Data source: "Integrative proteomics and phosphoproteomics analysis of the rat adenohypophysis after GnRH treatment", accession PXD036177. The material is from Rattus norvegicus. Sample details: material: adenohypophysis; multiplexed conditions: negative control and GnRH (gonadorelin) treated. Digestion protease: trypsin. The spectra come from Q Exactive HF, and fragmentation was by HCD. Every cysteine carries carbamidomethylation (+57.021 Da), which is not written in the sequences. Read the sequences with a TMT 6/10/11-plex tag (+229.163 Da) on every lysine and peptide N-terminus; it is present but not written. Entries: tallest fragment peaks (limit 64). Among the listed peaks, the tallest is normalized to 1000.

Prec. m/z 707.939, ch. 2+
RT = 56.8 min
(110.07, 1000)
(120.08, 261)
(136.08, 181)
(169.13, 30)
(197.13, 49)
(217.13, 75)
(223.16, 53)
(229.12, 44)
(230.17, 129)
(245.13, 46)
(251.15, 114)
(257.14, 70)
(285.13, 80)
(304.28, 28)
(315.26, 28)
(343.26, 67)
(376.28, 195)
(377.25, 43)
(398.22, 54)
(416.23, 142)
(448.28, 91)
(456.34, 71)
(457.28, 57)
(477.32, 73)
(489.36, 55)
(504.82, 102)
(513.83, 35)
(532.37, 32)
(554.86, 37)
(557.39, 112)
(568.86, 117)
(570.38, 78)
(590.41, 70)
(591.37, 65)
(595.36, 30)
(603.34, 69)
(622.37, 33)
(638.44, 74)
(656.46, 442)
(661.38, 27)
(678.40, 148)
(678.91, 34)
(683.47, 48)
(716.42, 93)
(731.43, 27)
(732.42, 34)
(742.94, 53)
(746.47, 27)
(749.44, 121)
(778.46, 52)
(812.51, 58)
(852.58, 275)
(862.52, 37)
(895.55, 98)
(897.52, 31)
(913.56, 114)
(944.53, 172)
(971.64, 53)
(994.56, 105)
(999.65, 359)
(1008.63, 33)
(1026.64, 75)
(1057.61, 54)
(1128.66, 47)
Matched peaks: 416.23 is y3; 343.26 is b1; 456.34 is b2; 557.39 is b3; 656.46 is b4; 852.58 is b6; 999.65 is b7; 568.86 is b8(2+); 398.22 is y3-H2O; 638.44 is b4-H2O; 315.26 is a1; 169.13 is int(VP-CO); 197.13 is int(VP); 223.16 is int(HL-CO); 251.15 is int(HL); 257.14 is int(FH-CO); 285.13 is int(FH); 110.07 is imm H; 120.08 is imm F; 230.17 is cleaved tag
Likeliest peptide: IITVPVFHLF
Est. probability: 99%
Calculated monoisotopic mass: 1413.8587 Da
Bonds covered: 7 of 9
Organism: Rattus norvegicus
Peptide ends: one end was not made by the enzyme